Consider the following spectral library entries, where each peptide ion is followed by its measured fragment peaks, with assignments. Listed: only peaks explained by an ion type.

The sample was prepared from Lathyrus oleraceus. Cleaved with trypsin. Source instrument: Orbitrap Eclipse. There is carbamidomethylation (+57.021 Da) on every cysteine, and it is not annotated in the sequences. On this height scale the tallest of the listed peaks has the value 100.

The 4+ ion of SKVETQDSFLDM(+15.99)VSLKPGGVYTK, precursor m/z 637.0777
120.080 56 imm. F
129.101 61 y(1)-18
130.085 6 y(1)-17
136.075 6 imm. Y
147.112 8 y(1)
201.122 6 int(SL)
216.133 20 b(2)
229.117 8 int(VE)
230.113 6 int(TQ)
247.110 5 int(M(+15.99)V)
248.159 14 y(2)
263.068 17 int(DM(+15.99))
297.192 6 b(3)-18
315.202 9 b(3)
361.197 11 y(7)^2+
362.136 5 int(DM(+15.99)V)
376.153 11 int(LDM(+15.99))
411.224 14 y(3)
438.209 6 b(8)^2+
444.244 15 b(4)
474.236 6 int(PGGVY)
525.302 21 y(10)^2+
527.282 8 b(5)-18
545.292 9 b(5)
574.837 15 y(11)^2+
648.354 26 y(12)^2+
673.349 7 b(6)
673.869 22 y(13)-64^2+
696.863 8 y(13)-18^2+
703.376 8 y(7)-18
705.868 60 y(13)^2+
721.389 100 y(7)
730.411 22 y(14)-64^2+
753.900 8 y(14)-17^2+
762.410 60 y(14)^2+
788.379 20 b(7)
803.944 7 y(15)-64^2+
804.445 11 y(15)-64^2+ isotope
835.946 22 y(15)^2+
849.481 25 y(8)
857.400 16 b(8)-18
875.410 23 b(8)
879.460 7 y(16)^2+
879.964 12 y(16)^2+ isotope
904.977 6 y(17)-64^2+
936.975 9 y(17)^2+
937.477 11 y(17)^2+ isotope
962.564 15 y(9)
1004.469 11 b(9)-18
1022.477 22 b(9)
1049.598 42 y(10)
1148.667 14 y(11)
Match confidence: high

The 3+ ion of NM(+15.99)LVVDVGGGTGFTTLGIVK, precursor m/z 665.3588
120.081 37 imm. F
129.102 10 y(1)-18
130.086 10 y(1)-17
147.113 19 y(1)
185.165 11 int(LV-28)
187.108 13 int(VD-28)
198.087 18 b(2)-64
213.160 9 int(LV)
215.103 11 int(VD)
245.060 10 b(2)-17
246.182 36 y(2)
262.086 99 b(2)
273.120 6 int(GGGT)
311.172 10 b(3)-64
314.172 17 int(VVD)
358.145 7 b(3)-17
359.266 8 y(3)
373.209 7 int(TTLG)
375.171 72 b(3)
385.246 6 int(TLGI)
416.288 41 y(4)
427.256 12 int(LVVD)
446.244 13 a(4)
457.215 7 b(4)-17
459.276 6 y(9)-18^2+
474.240 62 b(4)
529.373 24 y(5)
538.313 11 y(11)-18^2+
573.309 23 b(5)
595.334 14 y(13)-18^2+
630.420 43 y(6)
644.869 8 y(14)-18^2+
670.325 6 b(6)-18
688.335 63 b(6)
731.468 100 y(7)
787.410 13 b(7)
878.536 48 y(8)
935.557 89 y(9)
958.468 7 b(10)
1036.603 14 y(10)
1075.609 9 y(11)-18
1093.626 9 y(11)
1132.635 12 y(12)-18
1150.644 10 y(12)
1189.658 38 y(13)-18
1207.668 15 y(13)
1403.753 6 y(15)-18
1404.751 6 y(15)-17
Match confidence: high

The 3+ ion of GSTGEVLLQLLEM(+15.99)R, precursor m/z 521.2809
101.071 8 imm. Q
117.066 7 a(2)
145.061 5 b(2)
159.076 8 int(TG)
175.119 11 y(1)
187.071 8 int(GE)
199.181 10 int(LL-28)
227.176 6 int(LL)
228.098 11 b(3)-18
242.150 18 int(LQ)
258.156 21 y(2)-64
270.109 5 int(TGE-18)
282.644 11 y(4)^2+
286.141 15 int(GEV)
288.120 13 int(TGE)
322.155 23 y(2)
355.234 7 int(LLQ)
387.197 40 y(3)-64
394.211 22 y(6)-18^2+
399.224 6 int(GEVL)
414.162 6 b(5)-18
433.186 5 y(3)-18
451.197 61 y(3)
500.281 71 y(4)-64
513.231 10 b(6)-18
531.241 10 b(6)
564.281 100 y(4)
613.366 82 y(5)-64
616.329 6 a(7)
626.315 17 b(7)-18
644.323 14 b(7)
677.365 94 y(5)
739.398 6 b(8)-18
741.424 46 y(6)-64
757.407 9 b(8)
788.396 26 y(6)-17
805.423 47 y(6)
854.507 21 y(7)-64
867.452 5 b(9)-18
885.462 6 b(9)
918.505 21 y(7)
967.589 10 y(8)-64
1031.590 11 y(8)
Match confidence: high

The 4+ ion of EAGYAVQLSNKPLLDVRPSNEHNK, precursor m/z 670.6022
110.071 7 imm. H
129.102 17 y(1)-18
136.075 92 imm. Y
173.092 26 a(2)
183.077 25 b(2)-18
193.097 36 int(GY-28)
221.093 7 int(GY)
228.135 12 int(VQ)
243.146 7 y(2)-18
261.156 21 y(2)
292.130 18 int(AGY)
299.172 16 int(AVQ)
398.216 9 y(3)
403.162 42 b(4)-18
474.200 30 b(5)-18
531.778 7 y(9)-18^2+
532.272 12 y(9)-17^2+
540.783 100 y(9)^2+
654.359 12 y(17)^3+
697.045 21 y(18)^3+
697.379 35 y(18)^3+ isotope
711.381 8 y(12)^2+
730.068 27 y(19)^3+
730.402 47 y(19)^3+ isotope
751.398 12 y(13)-17^2+
753.747 40 y(20)^3+
754.081 83 y(20)^3+ isotope
759.906 62 y(13)^2+
823.954 10 y(14)^2+
825.387 10 y(7)
827.109 12 y(22)^3+
827.442 32 y(22)^3+ isotope
880.976 10 y(15)^2+
915.981 9 y(16)-17^2+
924.490 32 y(16)^2+
924.992 41 y(16)^2+ isotope
972.517 8 y(17)-17^2+
981.034 23 y(17)^2+
981.532 33 y(17)^2+ isotope
1036.551 9 y(18)-17^2+
1045.061 8 y(18)^2+
1045.564 12 y(18)^2+ isotope
1080.555 11 y(9)
1518.801 9 y(13)
Match confidence: high

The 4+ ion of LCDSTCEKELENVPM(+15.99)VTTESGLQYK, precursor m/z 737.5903
129.102 16 y(1)-18
136.075 44 imm. Y
274.122 37 b(2)
310.176 21 y(2)
344.164 39 int(VPM(+15.99))
389.148 24 b(3)
445.213 21 int(PM(+15.99)VT)
608.339 28 y(5)
653.336 20 y(12)-64^2+
676.328 15 y(12)-18^2+
683.286 22 b(11)^2+
685.336 89 y(12)^2+
695.371 64 y(6)
731.799 18 b(12)-17^2+
740.309 64 b(12)^2+
789.842 44 b(13)^2+
824.415 51 y(7)
925.460 100 y(8)
1026.509 94 y(9)
1123.444 16 b(9)
1125.576 52 y(10)
1369.660 19 y(12)
1578.668 19 b(13)
Match confidence: high